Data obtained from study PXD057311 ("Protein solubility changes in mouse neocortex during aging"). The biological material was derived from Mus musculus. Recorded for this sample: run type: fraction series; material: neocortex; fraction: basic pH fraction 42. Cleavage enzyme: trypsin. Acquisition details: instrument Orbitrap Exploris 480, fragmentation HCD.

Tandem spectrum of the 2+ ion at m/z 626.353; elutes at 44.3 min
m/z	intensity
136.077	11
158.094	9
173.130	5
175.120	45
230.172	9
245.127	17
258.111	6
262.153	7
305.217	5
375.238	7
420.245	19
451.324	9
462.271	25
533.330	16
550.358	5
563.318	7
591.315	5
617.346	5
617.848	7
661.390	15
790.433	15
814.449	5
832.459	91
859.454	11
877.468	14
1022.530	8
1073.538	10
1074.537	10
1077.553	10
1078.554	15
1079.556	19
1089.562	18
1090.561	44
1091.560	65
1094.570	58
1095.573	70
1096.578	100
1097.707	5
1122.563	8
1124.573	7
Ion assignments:
  832.46 y7
  175.12 y1
  462.27 y4
  420.25 b1
  245.13 y2-NH3
  533.33 b2
  790.43 b4
  661.39 b3
  877.47 b5
  859.45 b5-H2O
  158.09 y1-NH3
  375.24 y3
  262.15 y2
  617.85 prec-H2O 2+ isotope
  617.35 prec-H2O 2+
  814.45 y7-H2O
  305.22 whole tag
  591.32 y5
Possible peptides:
1. (tmtpro)-DLQESISR: 0.99
Formula: C46[13C]7H91N13[15N]2O19
Calculated monoisotopic mass: 1250.6791 Da
Matched intensity: 39%
Bond coverage: 7 of 7
Stretches of unproven order: none